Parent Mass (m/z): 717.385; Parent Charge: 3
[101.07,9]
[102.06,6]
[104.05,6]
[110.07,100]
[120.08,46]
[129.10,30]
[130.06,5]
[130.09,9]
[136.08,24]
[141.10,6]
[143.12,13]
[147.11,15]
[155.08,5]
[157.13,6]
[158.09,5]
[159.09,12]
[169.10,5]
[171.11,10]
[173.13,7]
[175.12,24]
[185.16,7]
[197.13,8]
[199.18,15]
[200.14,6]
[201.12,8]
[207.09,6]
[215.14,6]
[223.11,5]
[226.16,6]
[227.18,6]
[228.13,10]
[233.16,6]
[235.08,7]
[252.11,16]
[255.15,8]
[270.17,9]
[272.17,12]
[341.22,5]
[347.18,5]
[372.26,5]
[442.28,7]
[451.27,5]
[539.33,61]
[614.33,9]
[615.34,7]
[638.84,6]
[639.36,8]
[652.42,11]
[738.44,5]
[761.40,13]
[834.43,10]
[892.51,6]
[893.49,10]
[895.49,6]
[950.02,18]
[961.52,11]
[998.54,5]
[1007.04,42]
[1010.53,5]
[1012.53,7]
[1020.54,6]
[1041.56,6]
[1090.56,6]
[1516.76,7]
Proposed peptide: HNLLRPETVESLFYLYR
Confidence: confident
Molecular formula: C100H152N26O27 | Monoisotopic mass: 2149.1320 Da | Bonds covered: 10 of 16 | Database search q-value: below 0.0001 | Protein match: Endoplasmic reticulum mannosyl-oligosaccharide 1,2-alpha-mannosidase (MAN1B1, Q9UKM7) | Species: Homo sapiens | Observed mass: 2149.133 Da
Peak assignments:
immonium E	102.06
immonium H	110.07
immonium F	120.08
immonium Y	136.08
y1-NH3	158.09
int TV-CO	173.13
y1	175.12
int LL-CO	199.18
int NL-CO	200.14
int TV	201.12
int LL	227.18
int NL	228.13
b2-NH3	235.08
b2	252.11
int NLL	341.22
b3-H2O	347.18
y3	451.27
y4	614.33
b11²⁺	638.84
y5	761.40
y15²⁺	950.02
b8	961.52
y16-NH3²⁺	998.54
y16²⁺	1007.04
y8	1090.56
y12	1516.76

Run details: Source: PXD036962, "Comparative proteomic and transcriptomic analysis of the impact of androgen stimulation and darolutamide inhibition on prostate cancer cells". The sample analysed here came from Homo sapiens. Experimental condition: strain: VCaP; material: prostate cancer cell line. Protease for the digest: trypsin. The measurements used Q Exactive Plus as the mass spectrometer and HCD for fragmentation.